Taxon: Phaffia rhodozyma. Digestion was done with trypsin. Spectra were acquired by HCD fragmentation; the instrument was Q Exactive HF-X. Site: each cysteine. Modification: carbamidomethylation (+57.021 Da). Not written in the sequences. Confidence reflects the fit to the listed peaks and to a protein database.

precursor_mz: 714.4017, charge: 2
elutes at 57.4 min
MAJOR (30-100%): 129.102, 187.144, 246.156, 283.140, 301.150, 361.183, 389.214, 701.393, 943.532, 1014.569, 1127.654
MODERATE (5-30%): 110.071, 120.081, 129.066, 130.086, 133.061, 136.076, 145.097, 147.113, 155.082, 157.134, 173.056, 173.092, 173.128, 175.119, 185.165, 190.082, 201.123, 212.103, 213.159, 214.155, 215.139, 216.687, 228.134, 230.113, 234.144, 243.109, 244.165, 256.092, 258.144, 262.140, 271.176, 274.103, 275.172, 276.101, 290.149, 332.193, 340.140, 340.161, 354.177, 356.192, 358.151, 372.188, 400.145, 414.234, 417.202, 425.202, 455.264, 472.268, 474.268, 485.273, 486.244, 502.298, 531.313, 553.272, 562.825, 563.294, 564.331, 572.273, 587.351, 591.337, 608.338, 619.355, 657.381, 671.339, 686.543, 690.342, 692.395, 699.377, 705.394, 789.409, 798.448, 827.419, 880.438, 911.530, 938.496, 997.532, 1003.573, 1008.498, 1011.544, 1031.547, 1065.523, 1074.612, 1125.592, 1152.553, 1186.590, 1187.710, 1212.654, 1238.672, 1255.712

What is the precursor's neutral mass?
1426.789 Da, the result of (m/z minus 1.00728) times 2.

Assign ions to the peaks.
145.097	a2
155.082	b2-H2O
173.092	b2
175.119	y1
212.103	int. TQ-H2O
228.134	int. NL
230.113	int. TQ
246.156	y2
283.140	b3-H2O
301.150	b3
361.183	y3
414.234	b4
472.268	y7²⁺
474.268	y4
485.273	b5
564.331	y9²⁺
587.351	y5
619.355	y10-H2O²⁺
701.393	y6
705.394	precursor-H2O²⁺
943.532	y7
1014.569	y8
1127.654	y9
1255.712	y10

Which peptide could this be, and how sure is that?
{"ATQLAK(gg)NLLDAR": "99%"}